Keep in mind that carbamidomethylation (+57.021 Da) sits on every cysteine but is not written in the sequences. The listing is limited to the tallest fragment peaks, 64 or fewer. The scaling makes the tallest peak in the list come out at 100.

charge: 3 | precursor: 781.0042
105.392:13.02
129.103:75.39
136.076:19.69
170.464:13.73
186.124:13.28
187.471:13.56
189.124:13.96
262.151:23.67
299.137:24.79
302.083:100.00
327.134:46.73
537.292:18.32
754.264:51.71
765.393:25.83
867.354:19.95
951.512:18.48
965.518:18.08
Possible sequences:
- KLPPISADECM[Oxidation]SEIDM[Oxidation]DDSR [0.60]
Neutral mass: 2339.991 Da
Peak assignments: {"y6": 754.264, "y2": 262.151, "y7": 867.354, "b9": 951.512}

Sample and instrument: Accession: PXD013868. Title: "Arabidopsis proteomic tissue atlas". Taxon: Arabidopsis thaliana. Sample details: strain: Columbia-0; genotype: wild type. The proteins had been digested by trypsin. Mass spectrometer: Q Exactive HF. Fragmentation method: HCD.